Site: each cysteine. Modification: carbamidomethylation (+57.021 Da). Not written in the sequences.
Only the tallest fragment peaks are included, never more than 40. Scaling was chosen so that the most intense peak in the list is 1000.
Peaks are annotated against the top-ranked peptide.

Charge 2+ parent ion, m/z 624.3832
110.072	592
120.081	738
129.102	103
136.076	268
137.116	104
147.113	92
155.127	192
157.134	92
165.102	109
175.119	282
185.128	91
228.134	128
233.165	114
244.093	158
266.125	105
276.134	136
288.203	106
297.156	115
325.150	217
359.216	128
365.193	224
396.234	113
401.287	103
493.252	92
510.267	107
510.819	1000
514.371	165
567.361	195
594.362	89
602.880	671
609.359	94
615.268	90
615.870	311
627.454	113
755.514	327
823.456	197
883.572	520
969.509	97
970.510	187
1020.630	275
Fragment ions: y1 +R 175.119, y2 +L 288.203, y3 +L 401.287, y4 +L 514.371, y5 +I 627.454, y6 +Q 755.514, y7 +Q 883.572, y8 +H 1020.630, y8++ 510.819, y9++ +I 567.361, b2 +(carb)-AI 228.134, b3 +H 365.193, b4 +Q 493.252, p-NH3++ 615.870, internal-HQ 266.125, imm H 110.072
Peptide call: (carb)-AIHQQILLLR
Match confidence: 0.99
Formula: C56H98N18O14
Precursor error: +0.7 ppm
Intensity explained: 51%
Protein match: TBC1 domain family member 4 (TBC1D4, O60343)
Residues whose order the peaks leave open: none

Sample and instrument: The sample analysed here came from Homo sapiens. Sample conditions: material: cells; strain: 143B.TK- and its rho0 derivative (mixed); method: SILAC labelling, Q Exactive; silac mix: rho0 cells versus parental 143B.TK- cells. Proteolysis was carried out with trypsin. The fragments were produced by HCD.